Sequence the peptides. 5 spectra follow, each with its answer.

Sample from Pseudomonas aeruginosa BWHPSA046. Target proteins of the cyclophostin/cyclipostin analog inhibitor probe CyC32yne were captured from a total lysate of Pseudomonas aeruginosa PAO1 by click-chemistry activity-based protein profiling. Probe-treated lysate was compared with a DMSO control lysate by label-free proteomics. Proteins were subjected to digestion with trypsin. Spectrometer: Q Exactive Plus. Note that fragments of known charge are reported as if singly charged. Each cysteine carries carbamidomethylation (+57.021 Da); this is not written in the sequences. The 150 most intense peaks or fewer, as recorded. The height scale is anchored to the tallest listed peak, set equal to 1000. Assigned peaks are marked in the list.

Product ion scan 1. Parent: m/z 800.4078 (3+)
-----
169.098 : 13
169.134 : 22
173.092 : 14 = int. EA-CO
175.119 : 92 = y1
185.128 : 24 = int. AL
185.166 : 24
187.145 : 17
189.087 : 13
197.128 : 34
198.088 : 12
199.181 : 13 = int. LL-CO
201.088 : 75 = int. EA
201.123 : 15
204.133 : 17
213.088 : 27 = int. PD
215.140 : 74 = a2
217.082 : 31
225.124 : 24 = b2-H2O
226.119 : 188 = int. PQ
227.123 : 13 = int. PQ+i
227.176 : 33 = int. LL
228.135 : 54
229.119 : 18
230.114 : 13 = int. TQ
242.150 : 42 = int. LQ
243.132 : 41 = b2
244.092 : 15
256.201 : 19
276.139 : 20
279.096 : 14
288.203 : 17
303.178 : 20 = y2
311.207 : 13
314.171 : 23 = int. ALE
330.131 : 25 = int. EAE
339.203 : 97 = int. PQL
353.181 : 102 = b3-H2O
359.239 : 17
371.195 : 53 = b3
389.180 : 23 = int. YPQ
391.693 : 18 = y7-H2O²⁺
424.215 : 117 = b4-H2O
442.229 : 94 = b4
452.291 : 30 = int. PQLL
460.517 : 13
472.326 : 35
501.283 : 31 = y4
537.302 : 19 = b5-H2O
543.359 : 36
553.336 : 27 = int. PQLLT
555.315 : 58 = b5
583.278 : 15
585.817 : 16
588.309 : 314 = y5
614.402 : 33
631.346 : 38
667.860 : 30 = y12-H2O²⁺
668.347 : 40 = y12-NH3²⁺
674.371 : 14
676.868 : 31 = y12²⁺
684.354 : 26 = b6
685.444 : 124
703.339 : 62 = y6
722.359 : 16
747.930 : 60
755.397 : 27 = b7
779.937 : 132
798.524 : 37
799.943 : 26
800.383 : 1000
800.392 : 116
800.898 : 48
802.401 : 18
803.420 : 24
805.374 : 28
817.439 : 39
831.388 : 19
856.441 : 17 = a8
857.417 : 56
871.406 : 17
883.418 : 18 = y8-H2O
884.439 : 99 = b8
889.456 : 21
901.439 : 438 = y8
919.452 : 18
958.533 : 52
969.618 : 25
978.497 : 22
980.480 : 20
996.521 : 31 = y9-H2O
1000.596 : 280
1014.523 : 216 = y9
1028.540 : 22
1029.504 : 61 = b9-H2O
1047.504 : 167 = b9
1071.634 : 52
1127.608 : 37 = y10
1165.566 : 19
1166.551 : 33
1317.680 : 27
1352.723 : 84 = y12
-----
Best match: ELQALEAEYPQLLTPDSPTQR (confidence 99%)

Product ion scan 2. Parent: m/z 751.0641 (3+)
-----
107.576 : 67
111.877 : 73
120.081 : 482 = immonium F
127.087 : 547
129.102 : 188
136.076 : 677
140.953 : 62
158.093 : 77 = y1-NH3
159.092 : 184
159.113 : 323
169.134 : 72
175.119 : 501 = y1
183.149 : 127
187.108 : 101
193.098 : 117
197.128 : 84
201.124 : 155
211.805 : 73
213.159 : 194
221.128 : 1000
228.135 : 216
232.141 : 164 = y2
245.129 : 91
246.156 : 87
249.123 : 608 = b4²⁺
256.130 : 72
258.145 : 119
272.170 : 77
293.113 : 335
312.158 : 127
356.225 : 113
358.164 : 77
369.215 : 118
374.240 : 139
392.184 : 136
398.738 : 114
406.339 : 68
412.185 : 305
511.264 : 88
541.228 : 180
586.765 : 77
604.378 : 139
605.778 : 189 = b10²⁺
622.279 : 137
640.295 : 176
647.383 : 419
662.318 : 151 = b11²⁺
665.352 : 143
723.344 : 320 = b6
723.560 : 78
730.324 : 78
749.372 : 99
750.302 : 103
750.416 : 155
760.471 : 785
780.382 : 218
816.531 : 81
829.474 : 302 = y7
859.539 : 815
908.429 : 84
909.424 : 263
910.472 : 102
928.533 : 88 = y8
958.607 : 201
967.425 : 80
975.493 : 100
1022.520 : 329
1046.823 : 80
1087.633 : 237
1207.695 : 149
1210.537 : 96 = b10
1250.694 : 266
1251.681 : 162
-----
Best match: RPNEPEPFENLVLEELLGR (confidence 90%)

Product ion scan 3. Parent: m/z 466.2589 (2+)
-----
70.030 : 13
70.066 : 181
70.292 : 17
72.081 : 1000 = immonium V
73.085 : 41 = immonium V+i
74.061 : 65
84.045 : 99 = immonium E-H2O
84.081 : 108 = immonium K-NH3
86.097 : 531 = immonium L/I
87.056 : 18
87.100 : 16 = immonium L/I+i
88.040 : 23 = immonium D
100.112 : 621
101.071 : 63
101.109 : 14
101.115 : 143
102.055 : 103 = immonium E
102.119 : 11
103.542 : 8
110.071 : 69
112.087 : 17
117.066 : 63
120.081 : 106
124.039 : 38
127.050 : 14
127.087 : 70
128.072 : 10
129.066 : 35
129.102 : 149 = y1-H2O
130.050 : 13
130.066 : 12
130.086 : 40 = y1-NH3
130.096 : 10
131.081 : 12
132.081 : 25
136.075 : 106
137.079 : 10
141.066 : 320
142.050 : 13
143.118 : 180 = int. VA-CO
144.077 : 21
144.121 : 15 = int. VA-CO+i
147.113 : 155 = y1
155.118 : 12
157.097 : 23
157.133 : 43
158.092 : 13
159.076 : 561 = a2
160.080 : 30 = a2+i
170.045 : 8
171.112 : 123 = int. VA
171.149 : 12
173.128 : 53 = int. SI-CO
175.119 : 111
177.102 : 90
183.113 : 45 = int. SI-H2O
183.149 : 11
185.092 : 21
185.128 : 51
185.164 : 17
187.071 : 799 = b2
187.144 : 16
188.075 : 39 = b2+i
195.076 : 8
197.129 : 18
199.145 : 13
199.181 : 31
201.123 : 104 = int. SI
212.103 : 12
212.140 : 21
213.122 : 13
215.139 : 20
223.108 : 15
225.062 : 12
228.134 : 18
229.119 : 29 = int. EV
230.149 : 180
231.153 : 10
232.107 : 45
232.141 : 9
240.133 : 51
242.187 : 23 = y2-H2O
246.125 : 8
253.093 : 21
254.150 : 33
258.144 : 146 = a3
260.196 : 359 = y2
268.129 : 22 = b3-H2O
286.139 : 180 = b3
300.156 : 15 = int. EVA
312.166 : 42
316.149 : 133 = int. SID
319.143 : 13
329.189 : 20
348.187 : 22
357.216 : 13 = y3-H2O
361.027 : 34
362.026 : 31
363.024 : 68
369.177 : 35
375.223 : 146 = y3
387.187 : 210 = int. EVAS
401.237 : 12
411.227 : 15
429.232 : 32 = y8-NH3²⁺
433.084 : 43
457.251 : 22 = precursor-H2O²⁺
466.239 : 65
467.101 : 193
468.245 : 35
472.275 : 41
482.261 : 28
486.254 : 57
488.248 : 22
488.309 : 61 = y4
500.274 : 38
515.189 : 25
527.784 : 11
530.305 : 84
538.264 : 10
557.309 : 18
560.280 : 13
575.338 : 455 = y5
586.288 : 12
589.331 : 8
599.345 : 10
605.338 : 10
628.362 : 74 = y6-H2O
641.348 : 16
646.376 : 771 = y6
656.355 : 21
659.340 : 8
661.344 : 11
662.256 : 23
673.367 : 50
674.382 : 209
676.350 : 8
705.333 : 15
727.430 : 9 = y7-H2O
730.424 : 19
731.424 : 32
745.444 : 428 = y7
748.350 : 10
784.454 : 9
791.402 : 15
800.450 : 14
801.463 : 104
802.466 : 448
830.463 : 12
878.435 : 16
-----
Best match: GEVASIDIK (confidence 99%)

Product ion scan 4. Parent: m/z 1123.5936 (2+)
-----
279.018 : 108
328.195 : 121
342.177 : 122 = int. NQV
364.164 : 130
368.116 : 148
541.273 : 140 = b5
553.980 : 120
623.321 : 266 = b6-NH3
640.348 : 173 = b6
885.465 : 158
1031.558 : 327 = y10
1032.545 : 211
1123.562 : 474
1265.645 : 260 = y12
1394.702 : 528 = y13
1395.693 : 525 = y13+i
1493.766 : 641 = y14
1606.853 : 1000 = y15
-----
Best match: LGQNQVLVESFGPQAAELFAK (confidence 90%)

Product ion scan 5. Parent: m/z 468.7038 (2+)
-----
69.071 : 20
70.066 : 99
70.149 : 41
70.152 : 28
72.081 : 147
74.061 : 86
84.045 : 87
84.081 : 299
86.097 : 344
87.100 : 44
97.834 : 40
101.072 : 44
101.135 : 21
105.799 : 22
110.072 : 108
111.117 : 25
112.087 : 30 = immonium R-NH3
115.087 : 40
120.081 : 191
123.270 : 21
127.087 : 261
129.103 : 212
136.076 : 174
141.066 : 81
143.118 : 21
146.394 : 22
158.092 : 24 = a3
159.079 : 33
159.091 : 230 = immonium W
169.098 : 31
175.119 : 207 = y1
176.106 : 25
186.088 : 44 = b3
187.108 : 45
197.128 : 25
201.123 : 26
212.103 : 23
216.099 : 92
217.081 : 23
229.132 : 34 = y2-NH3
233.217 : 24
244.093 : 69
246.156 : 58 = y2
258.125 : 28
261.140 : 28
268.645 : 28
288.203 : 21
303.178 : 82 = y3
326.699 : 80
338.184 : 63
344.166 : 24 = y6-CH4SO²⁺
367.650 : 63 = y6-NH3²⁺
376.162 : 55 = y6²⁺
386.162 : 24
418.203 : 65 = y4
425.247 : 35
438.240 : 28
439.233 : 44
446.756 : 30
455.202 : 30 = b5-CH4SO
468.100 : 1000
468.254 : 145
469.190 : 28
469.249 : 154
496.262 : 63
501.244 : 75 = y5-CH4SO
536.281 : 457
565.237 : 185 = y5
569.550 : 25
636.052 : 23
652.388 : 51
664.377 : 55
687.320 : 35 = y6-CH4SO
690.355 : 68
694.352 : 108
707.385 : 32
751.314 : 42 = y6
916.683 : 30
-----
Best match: GGAWM(ox)DGAR (confidence 99%)